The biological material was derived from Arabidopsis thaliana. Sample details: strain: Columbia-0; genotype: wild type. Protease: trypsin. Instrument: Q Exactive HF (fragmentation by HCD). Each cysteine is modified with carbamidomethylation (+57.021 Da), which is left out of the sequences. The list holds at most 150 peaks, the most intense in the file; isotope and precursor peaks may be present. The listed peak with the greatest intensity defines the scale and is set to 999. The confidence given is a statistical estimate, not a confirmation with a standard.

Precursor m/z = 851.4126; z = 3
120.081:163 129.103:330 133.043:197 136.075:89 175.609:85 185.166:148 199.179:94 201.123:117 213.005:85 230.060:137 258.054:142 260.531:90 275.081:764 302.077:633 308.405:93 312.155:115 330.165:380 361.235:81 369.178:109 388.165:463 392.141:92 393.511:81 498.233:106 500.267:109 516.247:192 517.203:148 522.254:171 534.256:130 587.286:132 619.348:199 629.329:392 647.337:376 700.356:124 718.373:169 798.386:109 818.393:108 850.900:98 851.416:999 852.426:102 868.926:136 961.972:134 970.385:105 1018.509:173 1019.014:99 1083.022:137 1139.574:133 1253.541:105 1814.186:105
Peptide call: CNLELVDLDKVEDEEDKM(+15.99)TLK (prob. 0.90)
Modifications: oxidation on M18
Elemental formula: C106H178N26O42S2
Calculated mass: 2551.2033 Da
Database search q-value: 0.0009
Neutral mass: 2551.216 Da
Order not fixed by the main ion series: C1-N2, V6-L8, D9-V11, E12-K21
Interpreted peaks: y1-H2O+ = 129.103 | a1+ = 133.043 | b2-NH3+ = 258.054 | b2+ = 275.081 | b3+ = 388.165 | b4+ = 517.203 | y5-NH3+ = 619.348 | y13++ = 798.386 | y16++ = 961.972 | y17++ = 1018.509 | y17++ 13C = 1019.014 | y18++ = 1083.022 | y19++ = 1139.574 | y10+ = 1253.541